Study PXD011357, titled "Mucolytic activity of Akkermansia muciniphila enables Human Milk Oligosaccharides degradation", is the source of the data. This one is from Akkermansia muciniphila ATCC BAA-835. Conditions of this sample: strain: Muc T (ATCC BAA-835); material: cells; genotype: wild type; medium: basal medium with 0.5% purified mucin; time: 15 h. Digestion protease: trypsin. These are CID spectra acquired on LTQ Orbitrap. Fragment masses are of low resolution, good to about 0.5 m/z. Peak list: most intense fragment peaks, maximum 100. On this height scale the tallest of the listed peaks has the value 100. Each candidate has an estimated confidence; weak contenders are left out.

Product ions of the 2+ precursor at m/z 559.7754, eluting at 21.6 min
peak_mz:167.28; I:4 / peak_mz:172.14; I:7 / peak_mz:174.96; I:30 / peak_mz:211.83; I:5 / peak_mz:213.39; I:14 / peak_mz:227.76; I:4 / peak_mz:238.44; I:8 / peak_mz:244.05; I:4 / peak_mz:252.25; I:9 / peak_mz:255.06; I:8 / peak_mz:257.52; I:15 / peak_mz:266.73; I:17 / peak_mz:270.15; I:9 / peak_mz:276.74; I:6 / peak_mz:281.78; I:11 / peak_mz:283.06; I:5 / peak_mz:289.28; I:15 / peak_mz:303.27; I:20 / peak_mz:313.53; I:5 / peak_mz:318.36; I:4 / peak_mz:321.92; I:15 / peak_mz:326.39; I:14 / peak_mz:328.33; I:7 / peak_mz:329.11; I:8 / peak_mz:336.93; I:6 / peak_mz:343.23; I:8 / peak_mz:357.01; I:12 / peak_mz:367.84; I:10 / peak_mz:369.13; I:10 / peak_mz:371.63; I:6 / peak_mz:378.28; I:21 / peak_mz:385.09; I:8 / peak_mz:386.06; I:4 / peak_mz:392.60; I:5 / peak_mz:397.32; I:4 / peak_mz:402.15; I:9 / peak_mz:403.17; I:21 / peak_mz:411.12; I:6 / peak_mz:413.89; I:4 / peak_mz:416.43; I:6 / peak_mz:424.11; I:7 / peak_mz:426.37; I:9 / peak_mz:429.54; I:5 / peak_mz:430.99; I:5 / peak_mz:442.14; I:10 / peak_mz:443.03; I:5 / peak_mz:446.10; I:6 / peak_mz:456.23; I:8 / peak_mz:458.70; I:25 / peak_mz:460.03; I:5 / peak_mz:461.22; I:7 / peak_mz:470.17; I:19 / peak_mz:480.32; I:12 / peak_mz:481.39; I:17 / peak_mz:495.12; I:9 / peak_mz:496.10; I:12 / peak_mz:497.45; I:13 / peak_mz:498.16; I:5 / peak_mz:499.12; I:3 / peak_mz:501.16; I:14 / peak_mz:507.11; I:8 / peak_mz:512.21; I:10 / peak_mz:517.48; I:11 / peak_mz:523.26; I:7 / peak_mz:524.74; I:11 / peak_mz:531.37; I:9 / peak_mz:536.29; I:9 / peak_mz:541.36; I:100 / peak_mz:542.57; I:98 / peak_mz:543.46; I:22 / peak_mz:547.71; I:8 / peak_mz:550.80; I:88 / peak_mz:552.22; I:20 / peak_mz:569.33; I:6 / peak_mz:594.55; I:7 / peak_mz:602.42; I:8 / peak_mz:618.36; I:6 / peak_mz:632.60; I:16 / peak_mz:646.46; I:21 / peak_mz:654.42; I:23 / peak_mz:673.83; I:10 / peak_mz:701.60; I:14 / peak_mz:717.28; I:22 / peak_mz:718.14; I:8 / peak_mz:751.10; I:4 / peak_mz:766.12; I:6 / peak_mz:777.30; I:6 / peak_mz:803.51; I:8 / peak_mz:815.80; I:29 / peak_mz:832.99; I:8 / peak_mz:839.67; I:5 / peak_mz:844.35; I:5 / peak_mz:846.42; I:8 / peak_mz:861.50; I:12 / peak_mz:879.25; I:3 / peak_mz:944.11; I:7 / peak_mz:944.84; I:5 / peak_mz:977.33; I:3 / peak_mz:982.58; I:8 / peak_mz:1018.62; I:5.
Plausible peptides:
1. AWC[Carbamidomethyl]EAVVQR	firm, 99%
Modifications: carbamidomethylation on C3
Precursor mass error: +2.1 ppm
Explained intensity: 17%
Backbone bonds with an ion: 5 of 8
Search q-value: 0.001
Precursor neutral mass: 1117.536 Da
Residues whose order the peaks leave open: A1-W2, C3-A5
Peak assignments:
- y1, 174.96
- y2, 303.27
- y3, 402.15
- y4, 501.16
- precursor-H2O 2+, 550.80
- b5, 618.36
- b6, 717.28
- b6 13C, 718.14
- y7-NH3, 844.35
- y7, 861.50